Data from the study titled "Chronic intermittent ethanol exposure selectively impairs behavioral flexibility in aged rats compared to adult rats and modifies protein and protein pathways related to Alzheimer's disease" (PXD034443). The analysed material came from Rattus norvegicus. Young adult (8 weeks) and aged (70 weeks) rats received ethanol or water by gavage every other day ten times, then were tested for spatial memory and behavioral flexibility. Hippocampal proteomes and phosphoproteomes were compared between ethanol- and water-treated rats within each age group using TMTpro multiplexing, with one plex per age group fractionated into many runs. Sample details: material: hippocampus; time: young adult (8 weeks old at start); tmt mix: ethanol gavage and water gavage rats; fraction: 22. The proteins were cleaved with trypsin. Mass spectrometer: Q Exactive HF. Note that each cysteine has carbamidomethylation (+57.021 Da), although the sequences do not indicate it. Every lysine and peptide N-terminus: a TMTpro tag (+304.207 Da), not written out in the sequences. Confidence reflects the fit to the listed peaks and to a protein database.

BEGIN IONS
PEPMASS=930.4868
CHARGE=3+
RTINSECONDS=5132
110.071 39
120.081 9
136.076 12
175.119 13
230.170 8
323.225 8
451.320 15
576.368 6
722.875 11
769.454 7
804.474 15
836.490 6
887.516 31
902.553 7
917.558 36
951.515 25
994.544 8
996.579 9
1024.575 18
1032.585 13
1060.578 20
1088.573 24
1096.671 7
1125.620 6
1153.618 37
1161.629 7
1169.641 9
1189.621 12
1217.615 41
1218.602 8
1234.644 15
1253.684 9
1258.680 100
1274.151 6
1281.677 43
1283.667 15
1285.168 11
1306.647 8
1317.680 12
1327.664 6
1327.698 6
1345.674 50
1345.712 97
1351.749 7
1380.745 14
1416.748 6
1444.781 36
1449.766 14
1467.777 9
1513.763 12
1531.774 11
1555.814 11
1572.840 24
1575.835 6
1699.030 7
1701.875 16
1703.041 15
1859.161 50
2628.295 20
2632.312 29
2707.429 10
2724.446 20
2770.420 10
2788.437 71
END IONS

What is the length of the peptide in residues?
22 amino acid residues.

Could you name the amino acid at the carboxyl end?
The residue is arginine (R).

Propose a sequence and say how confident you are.
GLTM[+15.9949]LDHEQVSPEDLGAQFLIR
Chance of being right: 99%
Close rivals: -

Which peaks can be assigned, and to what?
110.07: imm H | 120.08: imm F | 175.12: y1 | 576.37: b3 | 722.88: b10 2+ | 804.47: y7 | 836.49: b5 | 887.52: b6-CH4SO | 917.56: y8 | 951.52: b6 | 1024.58: b7-CH4SO | 1032.59: y9 | 1060.58: a7 | 1088.57: b7 | 1153.62: b8-CH4SO | 1161.63: y10 | 1189.62: a8 | 1217.62: b8 | 1258.68: y11 | 1281.68: b9-CH4SO | 1317.68: a9 | 1327.66: b9-H2O | 1327.70: y12-H2O | 1345.67: b9 | 1345.71: y12 | 1380.75: b10-CH4SO | 1444.78: y13 | 1467.78: b11-CH4SO | 1513.76: b11-H2O | 1531.77: b11 | 1555.81: y14-NH3 | 1572.84: y14 | 1701.88: y15